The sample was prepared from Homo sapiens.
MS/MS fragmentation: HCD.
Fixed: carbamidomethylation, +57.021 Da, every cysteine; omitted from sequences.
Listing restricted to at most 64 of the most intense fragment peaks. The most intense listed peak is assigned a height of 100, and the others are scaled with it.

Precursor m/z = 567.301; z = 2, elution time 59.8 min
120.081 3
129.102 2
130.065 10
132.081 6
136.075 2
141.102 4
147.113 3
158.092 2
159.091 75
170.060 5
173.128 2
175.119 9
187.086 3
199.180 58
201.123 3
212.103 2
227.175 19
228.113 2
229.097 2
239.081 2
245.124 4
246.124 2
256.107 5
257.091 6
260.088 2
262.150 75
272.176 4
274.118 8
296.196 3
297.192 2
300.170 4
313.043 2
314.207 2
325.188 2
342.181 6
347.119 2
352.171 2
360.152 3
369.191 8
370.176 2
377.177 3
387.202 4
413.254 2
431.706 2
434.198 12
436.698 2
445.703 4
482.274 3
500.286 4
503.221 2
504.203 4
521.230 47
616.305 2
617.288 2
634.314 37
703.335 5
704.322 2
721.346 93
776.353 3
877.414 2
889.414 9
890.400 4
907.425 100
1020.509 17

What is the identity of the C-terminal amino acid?
Residue: arginine (R).

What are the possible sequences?
ILWSLSGDSR, 99%

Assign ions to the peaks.
158.092 → y1-NH3
159.091 → Imm-W
173.128 → internal-SL-CO
175.119 → y1
199.180 → a2
201.123 → internal-SL
227.175 → b2
245.124 → y2-NH3
246.124 → internal-WS-CO
256.107 → internal-WS-H2O
260.088 → internal-SGD
262.150 → y2
272.176 → internal-LW-CO
274.118 → internal-WS
300.170 → internal-LW
347.119 → internal-SGDS
352.171 → y7-H2O²⁺
360.152 → y3-NH3
369.191 → internal-LWS-H2O
377.177 → y3
387.202 → internal-LWS
413.254 → b3
434.198 → y4
445.703 → y8-NH3²⁺
482.274 → b4-H2O
500.286 → b4
503.221 → y5-H2O
504.203 → y5-NH3
521.230 → y5
616.305 → y6-H2O
617.288 → y6-NH3
634.314 → y6
703.335 → y7-H2O
704.322 → y7-NH3
721.346 → y7
889.414 → y8-H2O
890.400 → y8-NH3
907.425 → y8
1020.509 → y9

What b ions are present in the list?
b2, b3 and b4.